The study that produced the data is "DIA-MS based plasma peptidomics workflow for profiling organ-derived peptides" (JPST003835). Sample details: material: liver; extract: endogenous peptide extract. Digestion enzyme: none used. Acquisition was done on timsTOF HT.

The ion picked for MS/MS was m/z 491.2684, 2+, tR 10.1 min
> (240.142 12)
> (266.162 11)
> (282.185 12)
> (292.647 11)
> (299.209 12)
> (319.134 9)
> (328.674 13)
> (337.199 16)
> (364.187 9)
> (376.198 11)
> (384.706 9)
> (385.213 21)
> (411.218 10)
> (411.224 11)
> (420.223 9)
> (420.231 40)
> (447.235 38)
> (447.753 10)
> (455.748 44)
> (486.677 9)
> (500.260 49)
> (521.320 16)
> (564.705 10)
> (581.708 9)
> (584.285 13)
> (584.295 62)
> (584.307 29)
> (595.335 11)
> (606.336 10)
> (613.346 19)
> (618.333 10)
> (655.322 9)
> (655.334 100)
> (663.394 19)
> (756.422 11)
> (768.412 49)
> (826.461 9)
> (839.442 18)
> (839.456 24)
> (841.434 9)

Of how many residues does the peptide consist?
It has 9 residues.

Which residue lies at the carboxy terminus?
Histidine, symbol H.

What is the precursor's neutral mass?
980.522 Da, i.e. (m/z − 1.00728) × 2.

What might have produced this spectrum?
  AAALAHKYH | 0.99

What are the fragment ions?
int(HK) = 266.162, y4^2 = 292.647, y2 = 319.134, int(AHK) = 337.199, y6-NH3^2 = 376.198, y6^2 = 384.706, y7^2 = 420.231, y3 = 447.235, y8^2 = 455.748, int(AHKY) = 500.260, y4 = 584.295, y5 = 655.334, b7 = 663.394, y6 = 768.412, b8 = 826.461, y7 = 839.456

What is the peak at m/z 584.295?
m/z 584.295 is assigned as y4, that is, the last 4 residues (HKYH), charge 1+.